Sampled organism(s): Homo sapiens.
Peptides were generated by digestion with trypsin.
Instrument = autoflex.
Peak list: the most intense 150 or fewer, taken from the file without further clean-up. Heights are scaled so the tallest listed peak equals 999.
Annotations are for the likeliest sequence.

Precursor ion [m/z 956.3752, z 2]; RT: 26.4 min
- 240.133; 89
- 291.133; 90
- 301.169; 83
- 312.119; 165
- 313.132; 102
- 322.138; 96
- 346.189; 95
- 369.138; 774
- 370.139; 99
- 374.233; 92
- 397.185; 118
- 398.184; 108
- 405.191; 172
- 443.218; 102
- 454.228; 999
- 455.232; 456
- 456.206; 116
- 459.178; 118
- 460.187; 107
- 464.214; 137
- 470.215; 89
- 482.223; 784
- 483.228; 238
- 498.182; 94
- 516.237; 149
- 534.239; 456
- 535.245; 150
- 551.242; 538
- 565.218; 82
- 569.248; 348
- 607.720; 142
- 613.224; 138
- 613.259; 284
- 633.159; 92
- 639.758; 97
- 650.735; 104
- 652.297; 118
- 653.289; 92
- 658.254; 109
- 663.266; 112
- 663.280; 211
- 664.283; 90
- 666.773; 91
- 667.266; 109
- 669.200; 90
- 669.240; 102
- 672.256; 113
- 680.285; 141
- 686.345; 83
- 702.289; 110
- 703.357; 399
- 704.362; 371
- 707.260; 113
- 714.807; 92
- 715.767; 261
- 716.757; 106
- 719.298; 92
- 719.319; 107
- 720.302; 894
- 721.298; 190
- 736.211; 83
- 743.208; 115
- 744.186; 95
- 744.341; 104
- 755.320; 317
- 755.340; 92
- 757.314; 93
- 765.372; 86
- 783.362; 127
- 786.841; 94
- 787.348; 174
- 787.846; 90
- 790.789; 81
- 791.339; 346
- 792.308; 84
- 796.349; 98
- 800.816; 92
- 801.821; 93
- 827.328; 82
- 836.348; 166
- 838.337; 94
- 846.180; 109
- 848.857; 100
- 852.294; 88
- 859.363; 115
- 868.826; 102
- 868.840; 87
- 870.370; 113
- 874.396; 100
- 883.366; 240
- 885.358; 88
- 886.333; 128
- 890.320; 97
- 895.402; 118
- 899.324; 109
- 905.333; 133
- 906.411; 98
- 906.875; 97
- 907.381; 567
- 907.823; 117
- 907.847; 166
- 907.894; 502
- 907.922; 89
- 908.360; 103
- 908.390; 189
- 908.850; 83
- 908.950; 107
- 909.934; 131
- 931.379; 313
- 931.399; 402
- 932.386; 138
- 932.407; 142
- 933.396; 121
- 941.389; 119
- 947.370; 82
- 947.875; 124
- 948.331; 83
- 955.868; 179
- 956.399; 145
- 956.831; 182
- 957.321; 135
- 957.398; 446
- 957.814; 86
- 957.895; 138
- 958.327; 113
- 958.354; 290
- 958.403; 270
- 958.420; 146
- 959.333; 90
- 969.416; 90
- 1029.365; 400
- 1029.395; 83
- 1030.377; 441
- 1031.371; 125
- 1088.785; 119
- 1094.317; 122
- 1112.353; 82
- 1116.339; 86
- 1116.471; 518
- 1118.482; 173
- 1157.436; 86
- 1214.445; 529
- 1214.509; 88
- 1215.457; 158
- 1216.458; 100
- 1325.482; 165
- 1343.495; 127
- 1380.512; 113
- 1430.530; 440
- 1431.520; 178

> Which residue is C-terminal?
Lysine, i.e. K.

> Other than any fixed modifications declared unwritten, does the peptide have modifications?
Yes, modified as follows: cyclisation to pyroglutamate on the N-terminus and phosphorylation on T11.

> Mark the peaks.
405.191 y3 | 534.239 y4 | 663.280 y5 | 720.302 y6 | 791.339 y7 | 1029.365 y9 | 1157.436 y10 | 1214.445 y11 | 607.720 y11++ | 1343.495 y12 | 672.256 y12++ | 1430.530 y13 | 715.767 y13++ | 800.816 y15++ | 836.348 y16++ | 312.119 b3 | 369.138 b4 | 482.223 b5 | 569.248 b6 | 755.320 b8 | 883.366 b9 | 516.237 y4-H2O | 702.289 y6-H2O | 931.399 y9-H3PO4 | 1116.471 y11-H3PO4 | 1325.482 y12-H2O | 666.773 y13-H3PO4++ | 707.260 y13-NH3++ | 792.308 y15-NH3++ | 787.348 y16-H3PO4++ | 827.328 y16-H2O++ | 464.214 b5-H2O | 551.242 b6-H2O | 680.285 b7-H2O | 454.228 a5 | 907.381 precursor-H3PO4++ | 947.370 precursor-H2O++ | 947.875 precursor-NH3++ | 370.139 b4 13C | 455.232 a5 13C | 483.228 b5 13C | 535.245 y4 13C | 664.283 y5 13C | 787.846 y16-H3PO4++ 13C | 932.407 y9-H3PO4 13C | 1030.377 y9 13C | 1031.371 y9 13C2 | 1215.457 y11 13C | 1216.458 y11 13C2

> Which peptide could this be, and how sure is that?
{"[Gln->pyro-Glu]-QEAGISEGQGT[Phospho]AGEEEEK": 0.99}

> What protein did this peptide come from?
Density-regulated protein (DENR, O43583), residues 76 to 93.

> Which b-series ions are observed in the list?
b3, b4, b5, b6, b8 and b9.

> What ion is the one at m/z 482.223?
m/z 482.223 is due to b5, that is, the first 5 residues (QEAGI), charge 1+.